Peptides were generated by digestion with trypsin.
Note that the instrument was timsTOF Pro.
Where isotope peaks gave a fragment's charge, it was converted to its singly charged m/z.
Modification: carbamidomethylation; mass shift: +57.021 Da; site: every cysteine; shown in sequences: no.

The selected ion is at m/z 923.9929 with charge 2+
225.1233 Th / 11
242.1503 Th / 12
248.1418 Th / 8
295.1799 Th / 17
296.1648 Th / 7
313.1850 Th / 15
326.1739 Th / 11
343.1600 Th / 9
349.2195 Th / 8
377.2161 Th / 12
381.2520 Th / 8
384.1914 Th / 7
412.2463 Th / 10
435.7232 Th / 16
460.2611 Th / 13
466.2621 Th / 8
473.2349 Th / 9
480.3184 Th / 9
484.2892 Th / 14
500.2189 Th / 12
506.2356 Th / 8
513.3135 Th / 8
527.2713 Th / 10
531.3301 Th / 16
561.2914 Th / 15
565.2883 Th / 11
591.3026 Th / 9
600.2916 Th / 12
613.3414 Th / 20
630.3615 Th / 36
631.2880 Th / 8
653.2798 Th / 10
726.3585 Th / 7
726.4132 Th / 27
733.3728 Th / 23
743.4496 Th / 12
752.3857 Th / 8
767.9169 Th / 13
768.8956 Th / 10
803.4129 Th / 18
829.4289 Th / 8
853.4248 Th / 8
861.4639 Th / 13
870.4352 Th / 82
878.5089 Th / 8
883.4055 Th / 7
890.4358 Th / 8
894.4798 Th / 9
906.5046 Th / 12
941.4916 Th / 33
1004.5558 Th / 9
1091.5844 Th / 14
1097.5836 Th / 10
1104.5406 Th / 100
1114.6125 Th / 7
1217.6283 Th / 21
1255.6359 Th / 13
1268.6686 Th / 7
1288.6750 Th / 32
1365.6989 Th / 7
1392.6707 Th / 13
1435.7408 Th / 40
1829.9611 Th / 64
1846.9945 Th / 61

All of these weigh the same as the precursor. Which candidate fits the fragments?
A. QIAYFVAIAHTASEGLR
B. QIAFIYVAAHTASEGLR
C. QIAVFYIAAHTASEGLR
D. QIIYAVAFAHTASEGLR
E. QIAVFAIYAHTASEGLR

Choice E (QIAVFAIYAHTASEGLR).

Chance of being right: 0.99
Assigned peaks: [(561.2914, "y5"), (733.3728, "y7"), (870.4352, "y8"), (435.7232, "y8++"), (941.4916, "y9"), (1104.5406, "y10"), (1217.6283, "y11"), (1288.6750, "y12"), (1435.7408, "y13"), (767.9169, "y14++"), (803.4129, "y15++"), (242.1503, "b2"), (313.1850, "b3"), (630.3615, "b6"), (743.4496, "b7"), (906.5046, "b8"), (1114.6125, "b10"), (853.4248, "y8-NH3"), (225.1233, "b2-NH3"), (295.1799, "b3-H2O"), (296.1648, "b3-NH3"), (613.3414, "b6-NH3"), (726.4132, "b7-NH3"), (1097.5836, "b10-NH3"), (1268.6686, "b12-H2O"), (878.5089, "a8")]